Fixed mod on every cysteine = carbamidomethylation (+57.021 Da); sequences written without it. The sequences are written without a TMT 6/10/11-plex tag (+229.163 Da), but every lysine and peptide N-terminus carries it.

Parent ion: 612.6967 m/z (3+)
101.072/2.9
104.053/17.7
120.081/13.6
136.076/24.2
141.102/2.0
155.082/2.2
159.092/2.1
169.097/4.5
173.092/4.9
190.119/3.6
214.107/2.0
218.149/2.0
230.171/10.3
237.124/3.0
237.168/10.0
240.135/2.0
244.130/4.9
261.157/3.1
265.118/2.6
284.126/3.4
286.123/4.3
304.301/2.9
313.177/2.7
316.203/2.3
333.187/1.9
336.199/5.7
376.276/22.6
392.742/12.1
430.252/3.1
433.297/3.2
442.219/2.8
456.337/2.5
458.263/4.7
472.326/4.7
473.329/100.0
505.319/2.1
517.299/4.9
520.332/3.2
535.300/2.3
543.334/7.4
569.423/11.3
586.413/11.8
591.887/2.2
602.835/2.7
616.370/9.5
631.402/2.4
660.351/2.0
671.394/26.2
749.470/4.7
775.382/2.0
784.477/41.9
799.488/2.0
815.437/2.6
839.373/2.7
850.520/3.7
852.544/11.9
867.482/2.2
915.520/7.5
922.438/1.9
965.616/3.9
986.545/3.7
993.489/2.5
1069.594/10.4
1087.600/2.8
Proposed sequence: EALQLMATYLPK
Probability: 0.99
PTMs: only the fixed ones
Calculated monoisotopic mass: 1835.0632 Da
Precursor error: +2.7 ppm
Intensity explained: 66%
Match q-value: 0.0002
Protein: 26S proteasome non-ATPase regulatory subunit 1 (Psmd1, O88761)
Organism: Rattus norvegicus
Precursor neutral mass: 1835.068 Da
Matched peaks:
473.329  y2
784.477  b5
671.394  b4
136.076  imm. Y
376.276  y1
104.053  imm. M
586.413  y3
1069.594  b8-H2O
230.171  intact tag
237.168  y2²⁺
915.520  b6
543.334  b3
173.092  int(AT)
749.470  y4
986.545  b7
850.520  y5
430.252  b2
237.124  int(TY-CO)
101.072  imm. Q
1087.600  b8
265.118  int(TY)
155.082  int(AT-H2O)

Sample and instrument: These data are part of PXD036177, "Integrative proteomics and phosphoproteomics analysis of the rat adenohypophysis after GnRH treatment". The sample is from Rattus norvegicus. Recorded for this sample: material: adenohypophysis; multiplexed conditions: negative control and GnRH (gonadorelin) treated. Proteins were subjected to digestion with trypsin. The mass spectrometer used was Q Exactive HF, with HCD as the fragmentation method.